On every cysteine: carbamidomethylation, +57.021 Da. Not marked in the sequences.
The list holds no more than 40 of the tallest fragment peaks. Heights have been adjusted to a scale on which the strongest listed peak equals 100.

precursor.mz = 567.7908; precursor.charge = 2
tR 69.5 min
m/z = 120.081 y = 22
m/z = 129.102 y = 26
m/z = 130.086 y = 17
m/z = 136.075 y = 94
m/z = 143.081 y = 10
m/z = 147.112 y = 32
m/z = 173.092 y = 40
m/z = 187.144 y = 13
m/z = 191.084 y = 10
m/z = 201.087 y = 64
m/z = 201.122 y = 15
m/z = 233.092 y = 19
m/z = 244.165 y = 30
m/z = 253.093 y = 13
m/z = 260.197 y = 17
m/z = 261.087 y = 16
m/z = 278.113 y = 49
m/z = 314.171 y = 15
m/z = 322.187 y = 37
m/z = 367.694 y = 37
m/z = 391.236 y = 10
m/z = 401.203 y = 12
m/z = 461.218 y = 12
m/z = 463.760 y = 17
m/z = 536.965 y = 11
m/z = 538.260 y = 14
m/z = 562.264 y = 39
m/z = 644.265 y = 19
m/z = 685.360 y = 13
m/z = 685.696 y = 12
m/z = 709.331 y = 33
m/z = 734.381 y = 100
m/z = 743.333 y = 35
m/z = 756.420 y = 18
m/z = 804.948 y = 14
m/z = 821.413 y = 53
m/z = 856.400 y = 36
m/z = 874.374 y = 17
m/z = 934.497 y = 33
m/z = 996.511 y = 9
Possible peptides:
1) AELSPVTDFR: 99%
PTMs: none
Calculated monoisotopic mass: 1133.5717 Da
Explained intensity: 39%
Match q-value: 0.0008
Order not shown by the fragments: A1-E2, P5-V6, T7-D8, F9-R10
Marked peaks:
y(6)	734.381
b(2)	201.087
y(7)	821.413
a(2)	173.092
y(2)	322.187
y(6) 2+	367.694
y(8)	934.497
immonium F	120.081
b(3)	314.171
y(4)	538.260
b(4)	401.203

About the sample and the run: Derived from Cricetulus griseus. Digestion was done with trypsin. Spectra were acquired by HCD fragmentation; the instrument was Orbitrap Eclipse.